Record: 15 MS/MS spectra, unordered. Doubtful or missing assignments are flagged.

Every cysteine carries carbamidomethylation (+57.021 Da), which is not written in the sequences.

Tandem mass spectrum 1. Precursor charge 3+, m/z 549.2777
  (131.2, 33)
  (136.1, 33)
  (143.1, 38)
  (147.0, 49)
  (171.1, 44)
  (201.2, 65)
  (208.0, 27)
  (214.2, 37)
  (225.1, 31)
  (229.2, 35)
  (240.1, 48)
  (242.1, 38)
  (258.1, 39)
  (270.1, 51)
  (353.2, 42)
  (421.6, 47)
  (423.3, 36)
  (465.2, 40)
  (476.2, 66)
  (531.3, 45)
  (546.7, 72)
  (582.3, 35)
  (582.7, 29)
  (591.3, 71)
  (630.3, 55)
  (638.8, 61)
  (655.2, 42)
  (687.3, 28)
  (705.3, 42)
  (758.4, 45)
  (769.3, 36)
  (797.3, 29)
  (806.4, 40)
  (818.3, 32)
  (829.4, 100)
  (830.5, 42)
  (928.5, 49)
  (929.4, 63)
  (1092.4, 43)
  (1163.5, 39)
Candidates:
* IQQLAYSHNN(+0.98)SLEK [0.90]
* IQQLAYSHN(+0.98)NSLEK [0.05]
These differ only in where the modification sits.
PTMs: deamidation on N10
Error: +0.3 ppm
Intensity explained: 44%
Protein: Phosphoenolpyruvate carboxylase (ppc, Q117S5)
Fragment ions (top candidate): 546.7 is y9++, 591.3 is y5, 476.2 is y4, 929.4 is y8, 638.8 is y11++, 147.0 is y1, 421.6 is y7++, 1092.4 is y9, 705.3 is y6, 465.2 is y8++, 1163.5 is y10, 242.1 is b2, 214.2 is a2, 582.3 is y10++, 136.1 is Imm-Y, 225.1 is b2-NH3, 687.3 is y6-H2O

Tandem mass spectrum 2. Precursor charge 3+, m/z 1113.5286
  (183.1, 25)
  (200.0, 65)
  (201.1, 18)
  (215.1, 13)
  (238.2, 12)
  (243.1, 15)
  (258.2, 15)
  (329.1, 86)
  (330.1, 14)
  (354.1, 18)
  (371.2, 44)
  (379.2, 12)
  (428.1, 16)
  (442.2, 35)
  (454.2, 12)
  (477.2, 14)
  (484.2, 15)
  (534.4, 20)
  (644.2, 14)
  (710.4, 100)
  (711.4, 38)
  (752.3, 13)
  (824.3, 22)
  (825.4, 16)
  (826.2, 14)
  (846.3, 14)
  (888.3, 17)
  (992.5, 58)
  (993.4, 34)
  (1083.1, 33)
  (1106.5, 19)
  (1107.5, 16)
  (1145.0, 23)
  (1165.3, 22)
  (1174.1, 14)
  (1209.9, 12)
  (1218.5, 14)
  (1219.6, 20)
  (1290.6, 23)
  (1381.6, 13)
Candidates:
* AQEIVDLSSN(+0.98)GYYM(+15.99)LQQFQNPANPEIHSK [0.65]
* AQEIVDLSSNGYYM(+15.99)LQQFQNPANPEIHSK via the M+1 peak [0.05]
* AQEIVDLSSNGYYM(+15.99)LQQFQN(+0.98)PANPEIHSK [0.05]
* another sequence or form [0.25]
Fragment ions (top candidate): 710.4 is y6, 329.1 is b3, 200.0 is b2, 992.5 is y9, 371.2 is y3, 711.4 is y6 isotope, 442.2 is b4, 993.4 is y9 isotope, 183.1 is b2-NH3, 824.3 is y7, 1106.5 is y10, 354.1 is y3-NH3, 1107.5 is y10 isotope, 243.1 is y4++, 484.2 is y4, 1174.1 is b20++, 1381.6 is y12, 752.3 is b7-NH3

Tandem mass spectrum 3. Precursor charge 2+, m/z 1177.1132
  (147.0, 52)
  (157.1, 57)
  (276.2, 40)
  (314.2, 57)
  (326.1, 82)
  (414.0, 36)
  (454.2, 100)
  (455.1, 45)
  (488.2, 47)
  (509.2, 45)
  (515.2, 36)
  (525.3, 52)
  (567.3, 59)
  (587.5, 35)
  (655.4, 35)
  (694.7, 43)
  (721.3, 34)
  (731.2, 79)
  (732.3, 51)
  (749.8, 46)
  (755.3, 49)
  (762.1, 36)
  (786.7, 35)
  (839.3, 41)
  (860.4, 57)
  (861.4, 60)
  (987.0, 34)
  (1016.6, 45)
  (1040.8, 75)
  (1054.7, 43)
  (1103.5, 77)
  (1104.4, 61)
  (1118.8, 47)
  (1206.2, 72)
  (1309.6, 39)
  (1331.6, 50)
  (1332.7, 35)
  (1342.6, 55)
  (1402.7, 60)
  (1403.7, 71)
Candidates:
* ALEAPLNQIANN(+0.98)SGVEGSVIVEK [0.45]
* ALEAPLNQIAN(+0.98)NSGVEGSVIVEK [0.30]
* ALEAPLN(+0.98)QIANNSGVEGSVIVEK [0.15]
These differ only in where the modification sits.
Protein: Chaperonin GroEL 1 (groEL1, Q119S1)
Fragment ions (top candidate): 454.2 is a5, 731.2 is y7, 1103.5 is y11, 1403.7 is y14, 1104.4 is y11 isotope, 567.3 is a6, 157.1 is a2, 860.4 is y8, 314.2 is b3, 147.0 is y1, 488.2 is y4, 1016.6 is y10, 276.2 is y2, 587.5 is y5

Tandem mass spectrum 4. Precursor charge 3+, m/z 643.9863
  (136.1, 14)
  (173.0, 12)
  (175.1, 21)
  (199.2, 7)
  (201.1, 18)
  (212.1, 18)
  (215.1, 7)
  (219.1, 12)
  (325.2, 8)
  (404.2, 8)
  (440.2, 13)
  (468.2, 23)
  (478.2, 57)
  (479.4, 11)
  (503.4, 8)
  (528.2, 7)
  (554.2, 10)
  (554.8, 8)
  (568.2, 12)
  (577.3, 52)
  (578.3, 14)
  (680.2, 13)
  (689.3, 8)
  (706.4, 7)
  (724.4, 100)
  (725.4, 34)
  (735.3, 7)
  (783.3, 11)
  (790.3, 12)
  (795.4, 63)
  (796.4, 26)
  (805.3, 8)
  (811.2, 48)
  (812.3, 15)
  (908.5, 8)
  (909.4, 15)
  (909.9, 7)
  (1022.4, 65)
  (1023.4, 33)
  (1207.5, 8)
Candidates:
* GCLHPDMPNLAFVGFVR [0.99]
PTMs: only the fixed ones
Error: -1.0 ppm
Intensity explained: 77%
Protein: 4-hydroxybenzoate brominase (decarboxylating) (Tery_3826, Q10Y04)
Fragment ions: 724.4 is y6, 1022.4 is b9, 795.4 is y7, 478.2 is y4, 577.3 is y5, 811.2 is b7, 725.4 is y6 isotope, 1023.4 is b9 isotope, 796.4 is y7 isotope, 468.2 is b4, 175.1 is y1, 812.3 is b7 isotope, 578.3 is y5 isotope, 440.2 is a4, 680.2 is b6, 568.2 is b10++, 783.3 is a7, 479.4 is y4 isotope, 908.5 is y8, 404.2 is y3-NH3, 706.4 is y6-H2O

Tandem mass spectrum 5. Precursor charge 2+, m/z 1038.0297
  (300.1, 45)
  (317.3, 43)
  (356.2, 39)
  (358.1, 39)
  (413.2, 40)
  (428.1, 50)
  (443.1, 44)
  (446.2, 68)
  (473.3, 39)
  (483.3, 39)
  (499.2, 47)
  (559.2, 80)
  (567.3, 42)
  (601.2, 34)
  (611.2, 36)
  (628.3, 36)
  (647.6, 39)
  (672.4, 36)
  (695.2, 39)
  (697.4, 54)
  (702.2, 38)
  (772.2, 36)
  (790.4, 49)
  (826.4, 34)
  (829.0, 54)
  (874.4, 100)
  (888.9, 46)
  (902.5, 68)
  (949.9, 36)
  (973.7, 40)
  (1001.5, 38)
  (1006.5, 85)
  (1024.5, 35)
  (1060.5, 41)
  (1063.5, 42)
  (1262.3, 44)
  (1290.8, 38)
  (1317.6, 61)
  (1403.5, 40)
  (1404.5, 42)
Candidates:
* KTN(+0.98)GNIESVNDTEIIEGIK [0.35]
* KTNGN(+0.98)IESVNDTEIIEGIK [0.10]
* KTNGNIESVN(+0.98)DTEIIEGIK [0.05]
* another sequence or form [0.50]
These differ only in where the modification sits.
Fragment ions (top candidate): 559.2 is y5, 446.2 is y4, 902.5 is y8, 1317.6 is y12, 317.3 is y3 or a3, 1404.5 is b13 isotope, 1403.5 is b13, 672.4 is y6

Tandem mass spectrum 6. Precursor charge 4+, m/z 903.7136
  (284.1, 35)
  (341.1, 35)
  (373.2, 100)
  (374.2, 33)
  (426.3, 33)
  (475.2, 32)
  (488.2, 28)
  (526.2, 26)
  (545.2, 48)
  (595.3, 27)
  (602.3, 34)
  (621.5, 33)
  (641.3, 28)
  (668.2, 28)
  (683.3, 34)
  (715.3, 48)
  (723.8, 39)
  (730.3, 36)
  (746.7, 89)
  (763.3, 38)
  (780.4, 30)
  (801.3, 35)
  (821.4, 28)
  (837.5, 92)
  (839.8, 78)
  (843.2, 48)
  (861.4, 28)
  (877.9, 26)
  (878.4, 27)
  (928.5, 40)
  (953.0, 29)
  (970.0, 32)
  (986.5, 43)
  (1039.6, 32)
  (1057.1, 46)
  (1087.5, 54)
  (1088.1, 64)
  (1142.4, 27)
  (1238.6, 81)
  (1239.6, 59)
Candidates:
* QTHGHAM(+15.99)IVDPWGLILADTGDKPGVAIAEIDPTR via the M+1 peak [0.90]
PTMs: oxidation on M7
Intensity explained: 37%
Protein: Nitrilase/cyanide hydratase and apolipoprotein N-acyltransferase (Tery_1632, Q115B6)
Fragment ions: 373.2 is y3, 1238.6 is y12, 1239.6 is y12 isotope, 843.2 is b24+++, 986.5 is b18++, 723.8 is b13++, 730.3 is y6, 801.3 is y7, 602.3 is b11++, 374.2 is y3 isotope, 970.0 is y19++, 780.4 is b14++, 488.2 is y4, 878.4 is y17++

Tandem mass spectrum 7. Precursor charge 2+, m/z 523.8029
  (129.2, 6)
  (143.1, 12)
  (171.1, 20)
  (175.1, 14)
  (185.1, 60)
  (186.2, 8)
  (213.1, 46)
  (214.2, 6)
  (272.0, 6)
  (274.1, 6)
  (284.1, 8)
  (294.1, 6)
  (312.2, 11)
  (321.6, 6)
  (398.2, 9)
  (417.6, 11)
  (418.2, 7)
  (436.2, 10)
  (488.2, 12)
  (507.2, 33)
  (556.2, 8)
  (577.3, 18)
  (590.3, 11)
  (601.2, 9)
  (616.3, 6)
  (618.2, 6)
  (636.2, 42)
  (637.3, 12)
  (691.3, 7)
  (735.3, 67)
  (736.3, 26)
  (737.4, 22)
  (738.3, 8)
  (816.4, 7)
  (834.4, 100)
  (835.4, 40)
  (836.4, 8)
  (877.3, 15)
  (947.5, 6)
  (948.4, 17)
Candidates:
* VLVVEAFNR [0.99]
PTMs: none
Error: -0.7 ppm
Intensity explained: 71%
Protein: Transketolase-like (Tery_0721, Q118C1)
Peptide ends: one end was not made by the enzyme
Fragment ions: 834.4 is y7, 735.3 is y6, 185.1 is a2, 213.1 is b2, 636.2 is y5, 835.4 is y7 isotope, 507.2 is y4, 736.3 is y6 isotope, 175.1 is y1, 637.3 is y5 isotope, 417.6 is y7++, 312.2 is b3, 436.2 is y3, 284.1 is a3, 418.2 is y3-H2O, 816.4 is y7-H2O, 272.0 is y2-NH3, 294.1 is b3-H2O, 947.5 is y8, 618.2 is y5-H2O

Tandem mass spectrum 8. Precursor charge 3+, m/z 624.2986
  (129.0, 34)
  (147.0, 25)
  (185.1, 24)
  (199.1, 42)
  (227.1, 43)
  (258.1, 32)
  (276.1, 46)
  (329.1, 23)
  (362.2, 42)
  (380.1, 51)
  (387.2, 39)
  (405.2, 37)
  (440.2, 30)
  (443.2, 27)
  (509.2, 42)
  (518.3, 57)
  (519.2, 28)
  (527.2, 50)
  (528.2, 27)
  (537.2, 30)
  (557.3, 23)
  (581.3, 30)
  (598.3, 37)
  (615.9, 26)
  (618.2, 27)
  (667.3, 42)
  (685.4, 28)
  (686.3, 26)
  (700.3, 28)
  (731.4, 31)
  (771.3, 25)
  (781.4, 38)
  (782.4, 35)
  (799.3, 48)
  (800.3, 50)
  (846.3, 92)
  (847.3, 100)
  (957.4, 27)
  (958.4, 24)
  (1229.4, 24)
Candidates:
* ELHFASNPEN(+0.98)NVIEEK [0.80]
* ELHFASNPENN(+0.98)VIEEK [0.15]
These differ only in where the modification sits.
Protein: ThiJ/PfpI (Tery_5019, Q10UZ3)
Fragment ions (top candidate): 846.3 is y7, 518.3 is y4, 380.1 is b3, 527.2 is b4, 799.3 is b7, 276.1 is y2, 667.3 is b6-H2O, 362.2 is b3-H2O, 509.2 is b4-H2O, 781.4 is b7-H2O, 598.3 is b5, 405.2 is y3, 129.0 is y1-H2O, 258.1 is y2-H2O, 731.4 is y6, 537.2 is y9++, 581.3 is y15+++ or b5-NH3, 440.2 is b8-NH3++ or b8-H2O++, 685.4 is b6, 618.2 is precursor-H2O+++, 957.4 is y8-H2O, 147.0 is y1, 771.3 is a7

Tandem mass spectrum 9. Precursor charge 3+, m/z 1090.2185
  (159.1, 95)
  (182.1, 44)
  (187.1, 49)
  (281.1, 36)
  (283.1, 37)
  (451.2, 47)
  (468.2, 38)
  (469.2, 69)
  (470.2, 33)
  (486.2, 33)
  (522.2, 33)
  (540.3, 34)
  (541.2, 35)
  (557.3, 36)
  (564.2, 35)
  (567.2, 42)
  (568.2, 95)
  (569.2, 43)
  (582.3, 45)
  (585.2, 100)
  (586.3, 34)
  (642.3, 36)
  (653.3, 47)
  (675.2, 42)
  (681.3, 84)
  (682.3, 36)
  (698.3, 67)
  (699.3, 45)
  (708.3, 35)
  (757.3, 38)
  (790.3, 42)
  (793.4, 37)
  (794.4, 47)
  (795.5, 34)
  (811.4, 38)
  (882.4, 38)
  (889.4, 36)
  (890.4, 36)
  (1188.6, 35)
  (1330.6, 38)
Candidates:
* NGGADAVLIASNPLSTQDDVAASLVVDHGISVY [0.90]
PTMs: none
Error: +2.4 ppm
Intensity explained: 58%
Protein: Adenosylhomocysteinase (ahcY, Q111K6)
Peptide ends: one end was not made by the enzyme
Fragment ions: 585.2 is b7, 568.2 is b7-NH3, 681.3 is b8-NH3, 469.2 is b6-NH3, 698.3 is b8, 182.1 is y1, 569.2 is b7-NH3 isotope, 567.2 is b7-H2O, 790.3 is y7, 675.2 is y6, 811.4 is b9, 468.2 is b6-H2O, 1330.6 is y13, 882.4 is b10, 283.1 is b4-NH3, 793.4 is b9-H2O, 281.1 is y2, 682.3 is b8-NH3 isotope, 889.4 is y8, 1188.6 is y11, 586.3 is b7 isotope, 486.2 is b6

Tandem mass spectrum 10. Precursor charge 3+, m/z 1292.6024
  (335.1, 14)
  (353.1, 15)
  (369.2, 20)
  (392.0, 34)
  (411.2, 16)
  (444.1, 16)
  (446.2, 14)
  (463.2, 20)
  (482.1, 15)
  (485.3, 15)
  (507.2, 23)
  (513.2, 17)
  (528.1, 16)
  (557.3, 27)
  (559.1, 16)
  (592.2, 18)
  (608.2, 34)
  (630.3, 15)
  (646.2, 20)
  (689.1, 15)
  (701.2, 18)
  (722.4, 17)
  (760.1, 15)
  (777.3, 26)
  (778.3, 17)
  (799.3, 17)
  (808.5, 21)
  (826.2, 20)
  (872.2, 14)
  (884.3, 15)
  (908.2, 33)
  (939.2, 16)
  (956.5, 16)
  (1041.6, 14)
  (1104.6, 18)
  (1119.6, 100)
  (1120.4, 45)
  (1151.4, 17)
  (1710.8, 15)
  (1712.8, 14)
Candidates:
* SINESDMMMVLDPTTAWIEPFM(+15.99)AEPTLSITCSIK via the M+1 peak [0.85]
* another sequence or form [0.15]
PTMs: oxidation on M22
Intensity explained: 43%
Protein: Glutamine synthetase (Tery_3834, Q10XZ7)
Fragment ions: 1119.6 is y10, 1120.4 is y10 isotope, 608.2 is y5, 908.2 is b8, 777.3 is b7, 507.2 is y4, 808.5 is y7, 646.2 is b6, 778.3 is b7 isotope, 513.2 is b5-H2O, 444.1 is b4, 1710.8 is y15

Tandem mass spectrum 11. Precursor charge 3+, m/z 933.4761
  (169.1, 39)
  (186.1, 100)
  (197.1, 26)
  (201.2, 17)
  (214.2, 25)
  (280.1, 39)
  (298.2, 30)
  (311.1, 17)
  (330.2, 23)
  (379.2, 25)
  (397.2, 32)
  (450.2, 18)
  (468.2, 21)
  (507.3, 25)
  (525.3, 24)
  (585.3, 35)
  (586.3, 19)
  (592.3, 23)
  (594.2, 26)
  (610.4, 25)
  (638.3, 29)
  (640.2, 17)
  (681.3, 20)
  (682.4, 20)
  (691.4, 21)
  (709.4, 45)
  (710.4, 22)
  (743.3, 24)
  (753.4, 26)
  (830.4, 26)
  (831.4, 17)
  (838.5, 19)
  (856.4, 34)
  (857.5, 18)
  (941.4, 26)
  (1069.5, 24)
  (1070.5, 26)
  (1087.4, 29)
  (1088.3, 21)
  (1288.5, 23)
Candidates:
* NVPVTVAGIAFLSGGQSIEQSSAHLNAM [0.90]
PTMs: none
Error: -0.1 ppm
Intensity explained: 49%
Protein: Probable fructose-bisphosphate aldolase class 1 (Tery_1687, Q114W6)
Peptide ends: one end was not made by the enzyme
Fragment ions: 186.1 is a2, 585.3 is y5, 856.4 is b18++, 1087.4 is y10, 638.3 is y6-H2O, 197.1 is b2-NH3, 1070.5 is y10-NH3, 941.4 is y9-NH3, 830.4 is y8, 214.2 is b2, 610.4 is b6, 743.3 is y7, 1069.5 is y10-H2O or b11, 592.3 is b6-H2O, 1088.3 is y10 isotope, 681.3 is b7, 311.1 is b3, 831.4 is y8 isotope

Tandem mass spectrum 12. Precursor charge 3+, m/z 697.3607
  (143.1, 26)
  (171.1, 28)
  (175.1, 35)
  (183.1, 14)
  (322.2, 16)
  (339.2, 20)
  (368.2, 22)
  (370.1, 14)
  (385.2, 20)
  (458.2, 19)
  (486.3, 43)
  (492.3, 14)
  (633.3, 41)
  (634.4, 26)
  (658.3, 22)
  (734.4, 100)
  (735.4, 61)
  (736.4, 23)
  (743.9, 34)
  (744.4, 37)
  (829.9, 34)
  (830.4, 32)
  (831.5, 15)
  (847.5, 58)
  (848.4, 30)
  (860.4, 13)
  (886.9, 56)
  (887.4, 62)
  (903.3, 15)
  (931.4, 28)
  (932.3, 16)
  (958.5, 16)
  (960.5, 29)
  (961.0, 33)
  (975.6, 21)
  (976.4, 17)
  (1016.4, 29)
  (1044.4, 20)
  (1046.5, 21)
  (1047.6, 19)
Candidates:
* GLFNGDYAALAQLTFTPIR with a sodium ion in place of a proton (+21.982 Da) (unlocalised) [0.90]
Protein: Carbohydrate-selective porin OprB (Tery_1234, Q116J0)
Fragment ions: 734.4 is y6, 887.4 is y16++, 735.4 is y6 isotope, 847.5 is y7, 486.3 is y4, 633.3 is y5, 175.1 is y1, 829.9 is y15++, 961.0 is y17++, 848.4 is y7 isotope, 171.1 is b2, 931.4 is b9, 143.1 is a2, 1046.5 is y9, 975.6 is y8, 1044.4 is b10, 385.2 is y3, 958.5 is b18++ or y8-NH3, 932.3 is b9 isotope, 860.4 is b8

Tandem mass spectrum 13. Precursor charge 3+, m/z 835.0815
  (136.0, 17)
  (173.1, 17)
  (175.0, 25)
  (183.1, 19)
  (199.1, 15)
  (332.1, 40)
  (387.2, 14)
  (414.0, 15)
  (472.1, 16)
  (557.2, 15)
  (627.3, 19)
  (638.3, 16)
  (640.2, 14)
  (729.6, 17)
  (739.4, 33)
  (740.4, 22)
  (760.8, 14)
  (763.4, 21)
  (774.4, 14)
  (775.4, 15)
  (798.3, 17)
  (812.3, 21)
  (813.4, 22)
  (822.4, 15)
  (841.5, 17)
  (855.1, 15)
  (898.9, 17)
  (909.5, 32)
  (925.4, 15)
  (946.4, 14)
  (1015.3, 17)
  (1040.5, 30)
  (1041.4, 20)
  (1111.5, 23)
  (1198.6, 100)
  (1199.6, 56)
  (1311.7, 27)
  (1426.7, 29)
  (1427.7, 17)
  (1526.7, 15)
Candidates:
* DSFANTAN(+0.98)GVVDISAMGITHNLVR [0.85]
* DSFAN(+0.98)TANGVVDISAMGITHNLVR [0.05]
PTMs: deamidation on N8
Error: +2.1 ppm
Intensity explained: 65%
Protein: Na-Ca exchanger/integrin-beta4 (Tery_4754, Q10VL5)
Fragment ions (top candidate): 1198.6 is y11, 1199.6 is y11 isotope, 332.1 is b3-H2O, 739.4 is y6, 909.5 is y8, 1040.5 is y9, 1426.7 is y13, 1311.7 is y12, 175.0 is y1, 1111.5 is y10, 813.4 is y15++, 763.4 is y14++, 1041.4 is y9 isotope, 898.9 is y17++, 1427.7 is y13 isotope, 798.3 is b16++, 841.5 is y16++, 638.3 is y5, 822.4 is b8, 925.4 is y18-H2O++, 387.2 is y3

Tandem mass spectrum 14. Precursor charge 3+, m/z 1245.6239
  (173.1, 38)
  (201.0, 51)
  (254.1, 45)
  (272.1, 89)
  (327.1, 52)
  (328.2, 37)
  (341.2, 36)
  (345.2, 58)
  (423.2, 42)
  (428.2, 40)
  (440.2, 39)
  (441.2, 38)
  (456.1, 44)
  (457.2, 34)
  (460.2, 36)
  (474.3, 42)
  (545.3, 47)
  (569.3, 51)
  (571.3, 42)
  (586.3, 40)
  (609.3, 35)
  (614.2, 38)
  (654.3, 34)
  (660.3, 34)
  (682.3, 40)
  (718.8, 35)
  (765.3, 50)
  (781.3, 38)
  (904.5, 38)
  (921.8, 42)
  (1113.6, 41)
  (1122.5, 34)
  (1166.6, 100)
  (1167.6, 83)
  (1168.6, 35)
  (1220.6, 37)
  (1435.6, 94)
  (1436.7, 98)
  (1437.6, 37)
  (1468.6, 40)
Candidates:
* SIMAANIEALVAGSYLPYNSTVGQGSHFNAPVEPTK via the M+1 peak [0.60]
* another sequence or form [0.40]
Fragment ions: 345.2 is y3, 201.0 is b2, 474.3 is y4 or b5, 571.3 is b6-NH3, 1113.6 is b11, 1468.6 is y14, 173.1 is a2

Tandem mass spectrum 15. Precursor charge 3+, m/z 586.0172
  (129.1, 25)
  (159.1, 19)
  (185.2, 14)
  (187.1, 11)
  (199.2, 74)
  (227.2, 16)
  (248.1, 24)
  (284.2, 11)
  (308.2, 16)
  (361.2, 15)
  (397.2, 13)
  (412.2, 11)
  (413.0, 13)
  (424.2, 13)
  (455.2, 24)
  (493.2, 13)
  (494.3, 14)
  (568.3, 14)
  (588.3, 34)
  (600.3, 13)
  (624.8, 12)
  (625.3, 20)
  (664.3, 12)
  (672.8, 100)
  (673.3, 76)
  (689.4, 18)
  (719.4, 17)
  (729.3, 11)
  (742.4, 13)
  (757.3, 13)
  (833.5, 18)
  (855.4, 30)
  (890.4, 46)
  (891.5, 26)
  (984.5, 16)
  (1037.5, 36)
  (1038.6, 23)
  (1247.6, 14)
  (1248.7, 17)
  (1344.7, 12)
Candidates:
* LIGKPPIFGGSTGGLLTK [0.99]
PTMs: none
Error: +0.2 ppm
Intensity explained: 59%
Protein: Photosystem I reaction center subunit II (Tery_3791, Q10Y37)
Peptide ends: one end was not made by the enzyme
Fragment ions: 672.8 is y14++, 199.2 is a2, 890.4 is y10, 1037.5 is y11, 588.3 is y6, 891.5 is y10 isotope, 129.1 is y1-H2O, 248.1 is y2, 1038.6 is y11 isotope, 833.5 is y9, 689.4 is y7, 719.4 is b7, 227.2 is b2, 361.2 is y3, 1247.6 is y13, 1344.7 is y14, 664.3 is y14-NH3++ or y14-H2O++, 624.8 is y13++, 284.2 is b3, 412.2 is b4

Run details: The sample comes from Trichodesmium erythraeum IMS101. The enzyme used for digestion was trypsin. Acquisition was done on Orbitrap Fusion. Fragment m/z values are accurate only to about 0.5.